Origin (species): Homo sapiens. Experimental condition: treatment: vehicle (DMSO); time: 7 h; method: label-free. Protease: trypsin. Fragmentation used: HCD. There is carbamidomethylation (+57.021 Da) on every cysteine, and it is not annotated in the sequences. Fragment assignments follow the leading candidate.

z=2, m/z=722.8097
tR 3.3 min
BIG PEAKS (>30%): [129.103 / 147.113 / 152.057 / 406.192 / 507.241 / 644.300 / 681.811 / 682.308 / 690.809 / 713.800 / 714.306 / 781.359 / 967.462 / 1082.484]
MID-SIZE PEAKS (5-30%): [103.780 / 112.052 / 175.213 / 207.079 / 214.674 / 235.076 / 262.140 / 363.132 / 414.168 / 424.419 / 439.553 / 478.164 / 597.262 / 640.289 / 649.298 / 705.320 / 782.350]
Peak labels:
147.11: y1+
262.14: y2+
406.19: y4+
507.24: y5+
644.30: y6+
781.36: y7+
967.46: y9+
1082.48: y10+
649.30: y12++
235.08: b2+
363.13: b3+
478.16: b4+
129.10: y1-H2O+
597.26: y11-NH3++
640.29: y12-H2O++
207.08: a2+
690.81: parent-CH4SO++
713.80: parent-H2O++
714.31: parent-NH3++
Suggested sequence: M[Oxidation]SQDSVHHTSGDK (0.99)
Elemental formula: C56H89N19O24S | Theoretical neutral mass: 1443.6049 Da | Mass error: -0.0 ppm | Intensity explained: 68% | Cleavages seen: 10 of 12 | Source protein: Src kinase-associated phosphoprotein 2 (SKAP2, O75563) | Residues: 282-294 | Observed mass: 1443.605 Da | Residues the ladder does not order: S5-V6, S10-G11